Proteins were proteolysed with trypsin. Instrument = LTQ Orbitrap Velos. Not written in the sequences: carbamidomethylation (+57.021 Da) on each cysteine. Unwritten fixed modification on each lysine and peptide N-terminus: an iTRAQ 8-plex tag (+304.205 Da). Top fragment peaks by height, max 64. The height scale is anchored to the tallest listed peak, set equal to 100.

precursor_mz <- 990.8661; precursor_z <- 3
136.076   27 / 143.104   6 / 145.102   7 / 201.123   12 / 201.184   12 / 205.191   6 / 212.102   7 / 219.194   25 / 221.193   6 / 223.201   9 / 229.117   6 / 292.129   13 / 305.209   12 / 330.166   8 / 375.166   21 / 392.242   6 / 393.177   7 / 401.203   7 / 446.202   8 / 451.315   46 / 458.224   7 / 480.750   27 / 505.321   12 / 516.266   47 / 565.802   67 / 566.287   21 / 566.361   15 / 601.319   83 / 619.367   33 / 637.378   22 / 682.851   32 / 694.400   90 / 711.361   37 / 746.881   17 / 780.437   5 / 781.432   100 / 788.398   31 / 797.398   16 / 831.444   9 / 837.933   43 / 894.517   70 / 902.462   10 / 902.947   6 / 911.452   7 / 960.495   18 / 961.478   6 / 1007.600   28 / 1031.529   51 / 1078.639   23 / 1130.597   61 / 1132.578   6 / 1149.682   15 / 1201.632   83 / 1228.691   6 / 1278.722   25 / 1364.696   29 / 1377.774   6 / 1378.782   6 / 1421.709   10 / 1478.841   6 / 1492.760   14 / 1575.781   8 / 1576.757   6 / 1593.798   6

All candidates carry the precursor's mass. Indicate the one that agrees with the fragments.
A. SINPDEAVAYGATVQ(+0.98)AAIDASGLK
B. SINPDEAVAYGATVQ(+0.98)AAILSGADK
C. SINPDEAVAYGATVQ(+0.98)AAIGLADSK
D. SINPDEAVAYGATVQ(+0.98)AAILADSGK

Answer: B

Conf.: high, 95%
Fragment annotation:
| m/z | ion |
|---|---|
| 136.076 | immonium Y |
| 201.123 | int TV |
| 212.102 | int NP |
| 229.117 | int VQ(+0.98) |
| 292.129 | int AYG |
| 305.209 | tag ion |
| 330.166 | int TVQ(+0.98) |
| 392.242 | b1 |
| 393.177 | int YGAT |
| 401.203 | int ATVQ(+0.98) |
| 451.315 | y1 |
| 505.321 | b2 |
| 619.367 | b3 |
| 637.378 | y3 |
| 694.400 | y4 |
| 781.432 | y5 |
| 831.444 | b5 |
| 894.517 | y6 |
| 960.495 | b6 |
| 1007.600 | y7 |
| 1031.529 | b7 |
| 1078.639 | y8 |
| 1130.597 | b8 |
| 1149.682 | y9 |
| 1201.632 | b9 |
| 1278.722 | y10 |
| 1364.696 | b10 |
| 1377.774 | y11 |
| 1378.782 | y11 isotope |
| 1421.709 | b11 |
| 1478.841 | y12 |
| 1492.760 | b12 |
| 1575.781 | b13-H2O |
| 1576.757 | b13-NH3 |
| 1593.798 | b13 |